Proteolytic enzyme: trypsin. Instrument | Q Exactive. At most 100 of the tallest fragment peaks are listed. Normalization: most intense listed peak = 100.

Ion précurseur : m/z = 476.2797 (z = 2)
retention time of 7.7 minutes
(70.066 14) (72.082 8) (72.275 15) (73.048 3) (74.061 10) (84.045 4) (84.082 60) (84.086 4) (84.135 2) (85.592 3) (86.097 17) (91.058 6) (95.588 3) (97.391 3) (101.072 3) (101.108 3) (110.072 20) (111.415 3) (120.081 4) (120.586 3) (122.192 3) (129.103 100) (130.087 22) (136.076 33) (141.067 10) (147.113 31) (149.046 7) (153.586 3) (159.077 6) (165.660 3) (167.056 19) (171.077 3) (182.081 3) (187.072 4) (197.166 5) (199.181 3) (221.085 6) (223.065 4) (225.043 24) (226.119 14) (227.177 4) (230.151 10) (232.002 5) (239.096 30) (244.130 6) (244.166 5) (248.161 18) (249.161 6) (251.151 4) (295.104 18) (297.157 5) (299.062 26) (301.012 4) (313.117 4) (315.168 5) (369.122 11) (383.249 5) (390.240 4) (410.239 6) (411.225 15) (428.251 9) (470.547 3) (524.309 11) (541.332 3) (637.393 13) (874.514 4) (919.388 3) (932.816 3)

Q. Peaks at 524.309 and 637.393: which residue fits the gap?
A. The spacing of 113.084 matches leucine or isoleucine (L/I), whose residue mass is 113.084.

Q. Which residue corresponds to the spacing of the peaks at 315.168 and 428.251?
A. Gap 113.083: leucine or isoleucine (L/I), residue mass 113.084.

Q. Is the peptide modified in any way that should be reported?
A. None.

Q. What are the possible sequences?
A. ADKIIYTK
Posterior probability: 0.99

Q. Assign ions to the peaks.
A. y1 (147.113) | y2 (248.161) | y3 (411.225) | y4 (524.309) | y5 (637.393) | y6(2+) (383.249) | b2 (187.072) | b3 (315.168) | b4 (428.251) | b5 (541.332) | y1-H2O (129.103) | y1-NH3 (130.087) | y2-H2O (230.151) | b3-H2O (297.157) | b4-H2O (410.239) | a2 (159.077) | int. IIY (390.240) | T immonium (74.061) | K-NH3 immonium (84.082) | L/I immonium (86.097) | K immonium (101.108) | Y immonium (136.076)

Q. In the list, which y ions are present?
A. y1, y2, y3, y4, y5 and y6.

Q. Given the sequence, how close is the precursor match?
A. The m/z should be 476.2791 in theory, so the error is +1.2 ppm.

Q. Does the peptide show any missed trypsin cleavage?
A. Yes; the enzyme missed 1, after K3.